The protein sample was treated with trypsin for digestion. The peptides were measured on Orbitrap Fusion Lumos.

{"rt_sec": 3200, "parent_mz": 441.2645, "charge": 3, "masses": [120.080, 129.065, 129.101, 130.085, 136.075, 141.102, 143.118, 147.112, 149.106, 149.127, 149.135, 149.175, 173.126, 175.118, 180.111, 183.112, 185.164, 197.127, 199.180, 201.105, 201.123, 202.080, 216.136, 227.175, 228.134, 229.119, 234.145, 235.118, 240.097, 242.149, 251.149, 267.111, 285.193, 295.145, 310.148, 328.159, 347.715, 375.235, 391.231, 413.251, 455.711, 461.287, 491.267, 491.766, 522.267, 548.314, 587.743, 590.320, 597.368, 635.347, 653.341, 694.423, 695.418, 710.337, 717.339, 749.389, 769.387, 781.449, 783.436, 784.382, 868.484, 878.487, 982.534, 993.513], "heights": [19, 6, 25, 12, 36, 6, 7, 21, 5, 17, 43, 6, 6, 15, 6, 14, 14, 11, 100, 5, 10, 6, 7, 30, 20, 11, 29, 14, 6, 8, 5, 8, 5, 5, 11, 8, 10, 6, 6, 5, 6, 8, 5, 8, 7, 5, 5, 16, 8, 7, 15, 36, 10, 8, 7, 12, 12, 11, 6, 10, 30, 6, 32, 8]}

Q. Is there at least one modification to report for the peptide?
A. No.

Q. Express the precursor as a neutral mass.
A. Neutral mass: 1320.772 Da; formula: (m/z − 1.00728) × 3.

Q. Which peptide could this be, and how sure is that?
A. LIINSSPHLISK
Confidence: 99%
Next best: none close

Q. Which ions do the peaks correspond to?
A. 129.101 y1-H2O+; 130.085 y1-NH3+; 147.112 y1+; 199.180 a2+; 216.136 y2-H2O+; 227.175 b2+; 234.145 y2+; 347.715 y6++; 391.231 y7++; 461.287 int. PHLI; 491.766 y9++; 548.314 y10++; 597.368 y5+; 694.423 y6+; 781.449 y7+; 868.484 y8+; 982.534 y9+